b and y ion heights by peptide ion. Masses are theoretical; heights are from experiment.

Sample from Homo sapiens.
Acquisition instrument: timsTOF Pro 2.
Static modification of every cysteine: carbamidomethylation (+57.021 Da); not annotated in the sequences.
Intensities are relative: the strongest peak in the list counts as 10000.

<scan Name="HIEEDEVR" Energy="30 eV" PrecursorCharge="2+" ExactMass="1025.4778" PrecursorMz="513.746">
<x>380.193 403.230 647.299 776.342 889.426</x>
<intensity>6772 6128 6289 10000 6289</intensity>
<ion>"b3" "y3" "y5" "y6" "y7"</ion>
</scan>

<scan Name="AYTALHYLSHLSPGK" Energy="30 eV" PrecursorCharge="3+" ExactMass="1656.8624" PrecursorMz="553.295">
<x>235.108 301.187 319.685 336.155 363.201 388.219 407.193 419.743 501.274 501.303 520.277 569.804 579.291 626.346 638.362 657.336 661.864 679.349 712.388 725.394 756.386 793.920 820.399 838.478 1001.541 1020.515 1138.600 1157.574</x>
<intensity>4045 5786 2810 4607 1349 2698 4326 2922 3091 2585 618 9829 1180 4382 1461 2585 10000 3596 9717 3091 2585 2529 1180 3315 1798 731 2023 562</intensity>
<ion>"b2" "y3" "y6^2+" "b3" "y7^2+" "y4" "b4" "y8^2+" "y9^2+" "y5" "b5" "y10^2+" "b10^2+" "y11^2+" "y6" "b6" "y12^2+" "b12^2+" "y13^2+" "y7" "b14^2+" "y14^2+" "b7" "y8" "y9" "b9" "y10" "b10"</ion>
</scan>

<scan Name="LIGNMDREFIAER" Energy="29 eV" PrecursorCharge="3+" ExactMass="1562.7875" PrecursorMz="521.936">
<x>284.197 304.162 375.199 488.283 538.763 583.785 595.305 669.317 725.859</x>
<intensity>1177 836 991 5542 1919 1425 1115 10000 1300</intensity>
<ion>"b3" "y2" "y3" "y4" "b9^2+" "y9^2+" "b10^2+" "y11^2+" "y12^2+"</ion>
</scan>

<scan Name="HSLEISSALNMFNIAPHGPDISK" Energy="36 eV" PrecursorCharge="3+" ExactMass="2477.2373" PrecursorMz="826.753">
<x>225.098 234.145 338.182 347.229 377.198 413.209 425.725 461.243 467.225 469.751 517.785 526.772 559.309 574.807 580.309 592.292 616.330 648.341 665.827 667.341 713.861 722.848 753.389 754.373 770.882 779.390 814.909 825.410 827.424 850.442 863.435 921.479 931.965 938.494 949.975 960.475 1006.517 1034.563 1052.537 1123.057 1127.580 1148.606 1183.578</x>
<intensity>3384 1846 5078 4153 4077 1846 2153 3923 2000 2384 3691 3616 846 4846 4385 7461 3154 4460 1538 1000 3308 2693 2461 2307 2693 5464 3691 846 10000 6001 1000 4846 2847 3154 2461 3230 3691 846 1692 769 3076 846 3462</intensity>
<ion>"b2" "y2" "b3" "y3" "y7^2+" "b8^2+" "y8^2+" "y9^2+" "b4" "b9^2+" "y10^2+" "b10^2+" "y5" "y11^2+" "b5" "b11^2+" "y6" "y12^2+" "b12^2+" "b6" "y13^2+" "b13^2+" "y7" "b7" "y14^2+" "b14^2+" "b15^2+" "b8" "y15^2+" "y8" "b16^2+" "y9" "b17^2+" "b9" "y18^2+" "b18^2+" "y19^2+" "y10" "b10" "b21^2+" "y21^2+" "y11" "b11"</ion>
</scan>

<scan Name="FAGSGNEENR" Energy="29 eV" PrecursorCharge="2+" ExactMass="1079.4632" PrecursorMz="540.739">
<x>219.113 276.134 289.162 363.166 418.204 420.188 534.231 547.247 661.290 663.273 718.311 792.316 805.344 862.365 933.402</x>
<intensity>1000 533 1055 722 1934 555 433 1733 1666 389 2512 367 2067 10000 2722</intensity>
<ion>"b2" "b3" "y2" "b4" "y3" "b5" "b6" "y4" "y5" "b7" "y6" "b8" "y7" "y8" "y9"</ion>
</scan>

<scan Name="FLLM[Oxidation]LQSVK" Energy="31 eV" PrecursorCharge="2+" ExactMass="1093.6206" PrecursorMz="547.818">
<x>246.181 261.160 333.213 374.244 461.272 521.279 574.356 721.391 834.475 849.454 947.559</x>
<intensity>2593 3457 7285 5430 7900 8394 9136 10000 5928 1357 5063</intensity>
<ion>"y2" "b2" "y3" "b3" "y4" "b4" "y5" "y6" "y7" "b7" "y8"</ion>
</scan>

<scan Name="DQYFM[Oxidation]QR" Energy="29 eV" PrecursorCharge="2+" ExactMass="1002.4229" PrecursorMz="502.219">
<x>244.093 303.178 407.156 450.213 554.225 597.281 760.345 888.403</x>
<intensity>1464 1757 1902 536 1561 6050 10000 1317</intensity>
<ion>"b2" "y2" "b3" "y3" "b4" "y4" "y5" "y6"</ion>
</scan>

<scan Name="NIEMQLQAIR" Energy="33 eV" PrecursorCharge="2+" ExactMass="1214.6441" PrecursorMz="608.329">
<x>228.134 288.203 357.177 359.240 487.299 488.217 600.383 616.276 728.441 859.482 928.456 988.524</x>
<intensity>1818 3572 5132 7920 8765 844 7012 2142 4092 5195 1428 10000</intensity>
<ion>"b2" "y2" "b3" "y3" "y4" "b4" "y5" "b5" "y6" "y7" "b8" "y8"</ion>
</scan>

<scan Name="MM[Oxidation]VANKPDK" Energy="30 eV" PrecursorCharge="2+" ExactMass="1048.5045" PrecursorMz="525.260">
<x>279.083 359.193 378.152 449.189 487.287 563.232 601.330 672.367 771.436 788.379 918.471</x>
<intensity>5713 4475 2761 4951 2380 2380 4094 10000 7715 1047 2952</intensity>
<ion>"b2" "y3" "b3" "b4" "y4" "b5" "y5" "y6" "y7" "b7" "y8"</ion>
</scan>

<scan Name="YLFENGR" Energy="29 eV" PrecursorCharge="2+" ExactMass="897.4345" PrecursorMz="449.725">
<x>277.155 346.183 475.226 622.294 735.378</x>
<intensity>1508 1875 2169 10000 2646</intensity>
<ion>"b2" "y3" "y4" "y5" "y6"</ion>
</scan>

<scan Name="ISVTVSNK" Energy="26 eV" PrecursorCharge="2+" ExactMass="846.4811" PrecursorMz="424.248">
<x>261.156 300.192 348.188 401.239 447.256 548.304 647.372 734.404</x>
<intensity>1250 4197 6162 4375 7588 7944 4910 10000</intensity>
<ion>"y2" "b3" "y3" "b4" "y4" "y5" "y6" "y7"</ion>
</scan>

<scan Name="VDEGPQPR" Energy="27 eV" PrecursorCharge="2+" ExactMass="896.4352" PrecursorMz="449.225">
<x>215.103 272.172 344.145 554.305 683.347 723.331 798.374</x>
<intensity>4878 2017 2379 7378 5645 2258 10000</intensity>
<ion>"b2" "y2" "b3" "y5" "y6" "b7" "y7"</ion>
</scan>